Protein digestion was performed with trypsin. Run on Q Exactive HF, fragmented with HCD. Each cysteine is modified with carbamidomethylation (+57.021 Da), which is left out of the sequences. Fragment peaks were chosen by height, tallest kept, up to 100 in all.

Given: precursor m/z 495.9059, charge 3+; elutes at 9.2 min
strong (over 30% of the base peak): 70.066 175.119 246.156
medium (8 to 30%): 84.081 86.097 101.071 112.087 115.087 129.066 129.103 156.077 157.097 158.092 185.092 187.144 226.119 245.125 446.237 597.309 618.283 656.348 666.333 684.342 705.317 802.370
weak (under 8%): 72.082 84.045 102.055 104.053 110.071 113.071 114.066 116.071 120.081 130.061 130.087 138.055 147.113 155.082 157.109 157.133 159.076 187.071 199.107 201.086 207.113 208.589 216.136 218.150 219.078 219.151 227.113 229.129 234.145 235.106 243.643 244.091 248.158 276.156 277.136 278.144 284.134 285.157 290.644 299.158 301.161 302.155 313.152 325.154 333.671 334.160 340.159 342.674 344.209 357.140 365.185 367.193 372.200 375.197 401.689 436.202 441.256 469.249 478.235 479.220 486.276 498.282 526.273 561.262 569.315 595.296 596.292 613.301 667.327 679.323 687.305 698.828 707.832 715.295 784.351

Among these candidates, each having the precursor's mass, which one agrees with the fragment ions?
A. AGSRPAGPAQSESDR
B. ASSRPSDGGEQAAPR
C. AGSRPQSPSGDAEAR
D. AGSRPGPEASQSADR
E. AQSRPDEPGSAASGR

Candidate C. b and y ions that find a matching peak: 8 for A, 3 for B, 18 for C, 7 for D and 3 for E.

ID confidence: 99%
Peaks accounted for:
- 175.119: y1
- 246.156: y2
- 375.197: y3
- 446.237: y4
- 561.262: y5
- 618.283: y6
- 705.317: y7
- 802.370: y8
- 401.689: y8(2+)
- 679.323: y13(2+)
- 707.832: y14(2+)
- 129.066: b2
- 372.200: b4
- 469.249: b5
- 597.309: b6
- 299.158: b6(2+)
- 684.342: b7
- 342.674: b7(2+)
- 157.109: y1-18
- 158.092: y1-17
- 229.129: y2-17
- 687.305: y7-18
- 784.351: y8-18
- 436.202: y9-18(2+)
- 698.828: y14-18(2+)
- 290.644: b6-17(2+)
- 666.333: b7-18
- 333.671: b7-18(2+)
- 334.160: b7-17(2+)
- 101.071: a2
- 441.256: a5
- 569.315: a6
- 656.348: a7
- 157.097: int SP-28
- 159.076: int DA-28
- 185.092: int SP
- 187.071: int DA
- 201.086: int AE
- 226.119: int PQ
- 244.091: int GDA
- 301.161: int GSR
- 313.152: int PQS
- 357.140: int PSGD
- 70.066: immonium P
- 84.045: immonium E-18
- 102.055: immonium E
- 112.087: immonium R-17